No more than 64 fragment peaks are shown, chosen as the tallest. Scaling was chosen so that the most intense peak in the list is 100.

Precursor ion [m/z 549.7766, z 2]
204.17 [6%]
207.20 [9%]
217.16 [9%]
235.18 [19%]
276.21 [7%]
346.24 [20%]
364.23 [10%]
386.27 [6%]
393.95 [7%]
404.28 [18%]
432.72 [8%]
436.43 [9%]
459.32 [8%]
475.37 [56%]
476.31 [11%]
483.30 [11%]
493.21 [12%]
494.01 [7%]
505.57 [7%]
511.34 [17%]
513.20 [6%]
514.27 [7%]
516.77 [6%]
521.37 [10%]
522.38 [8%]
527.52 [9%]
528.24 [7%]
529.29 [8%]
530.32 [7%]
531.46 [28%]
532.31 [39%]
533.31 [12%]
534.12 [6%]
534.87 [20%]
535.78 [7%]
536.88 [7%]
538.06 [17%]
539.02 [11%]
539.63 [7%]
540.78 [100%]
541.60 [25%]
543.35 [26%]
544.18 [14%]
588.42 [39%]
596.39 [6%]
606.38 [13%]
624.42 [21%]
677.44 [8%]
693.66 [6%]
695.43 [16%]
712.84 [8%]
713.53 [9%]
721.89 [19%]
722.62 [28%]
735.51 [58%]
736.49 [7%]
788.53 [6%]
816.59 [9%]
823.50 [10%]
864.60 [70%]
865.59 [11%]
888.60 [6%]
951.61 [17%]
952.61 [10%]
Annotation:
* 276.21 = y2
* 404.28 = y3
* 475.37 = y4
* 588.42 = y5
* 735.51 = y6
* 864.60 = y7
* 951.61 = y8
* 235.18 = b2
* 364.23 = b3
* 511.34 = b4
* 624.42 = b5
* 695.43 = b6
* 823.50 = b7
* 386.27 = y3-H2O
* 217.16 = b2-H2O
* 346.24 = b3-H2O
* 606.38 = b5-H2O
* 677.44 = b6-H2O
* 207.20 = a2
* 483.30 = a4
* 596.39 = a5
* 540.78 = parent-H2O++
* 476.31 = y4 13C
* 736.49 = y6 13C
* 865.59 = y7 13C
Rank 1: FSEFLAQEK
P(correct): 0.99
Modifications: none
Calculated monoisotopic mass: 1097.5393 Da
Precursor error: -0.6 ppm
Matched intensity: 56%
Protein's organism: Mus musculus
Precursor neutral mass: 1097.539 Da
Residues the ladder does not order: E8-K9

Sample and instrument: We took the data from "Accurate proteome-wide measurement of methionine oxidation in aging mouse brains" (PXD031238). The sample originates from Mus musculus. Sample conditions: strain: C57BL/6; material: brain cortex. Proteolytic enzyme: trypsin. How were the spectra acquired? On Orbitrap Fusion Lumos, using CID. Fragment masses are of low resolution, good to about 0.5 m/z.